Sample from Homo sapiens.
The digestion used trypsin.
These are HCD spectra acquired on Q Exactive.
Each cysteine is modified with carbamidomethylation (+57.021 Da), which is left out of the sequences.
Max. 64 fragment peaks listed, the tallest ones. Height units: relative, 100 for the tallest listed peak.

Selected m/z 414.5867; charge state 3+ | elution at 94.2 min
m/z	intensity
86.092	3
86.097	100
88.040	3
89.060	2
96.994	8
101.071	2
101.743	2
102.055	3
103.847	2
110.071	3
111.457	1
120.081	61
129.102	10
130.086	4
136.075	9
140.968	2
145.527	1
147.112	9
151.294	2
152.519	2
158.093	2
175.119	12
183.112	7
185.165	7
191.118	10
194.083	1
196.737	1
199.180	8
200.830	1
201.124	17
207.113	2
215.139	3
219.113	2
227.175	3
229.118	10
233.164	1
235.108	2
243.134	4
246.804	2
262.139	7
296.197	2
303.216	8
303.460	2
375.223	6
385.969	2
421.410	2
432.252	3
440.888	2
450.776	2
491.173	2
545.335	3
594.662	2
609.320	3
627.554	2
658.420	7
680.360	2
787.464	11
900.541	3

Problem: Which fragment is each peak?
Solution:
- 175.119: y1
- 303.216: y2
- 432.252: y3
- 545.335: y4
- 658.420: y5
- 787.464: y6
- 900.541: y7
- 450.776: y7 2+
- 229.118: b2
- 158.093: y1-NH3
- 201.124: a2
- 199.180: internal-IL-CO
- 215.139: internal-LE-CO
- 227.175: internal-IL
- 243.134: internal-LE
- 86.097: imm L/I
- 88.040: imm D
- 102.055: imm E

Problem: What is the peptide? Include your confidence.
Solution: LDILELLEKR
ID confidence: 0.99
Other contenders: nothing close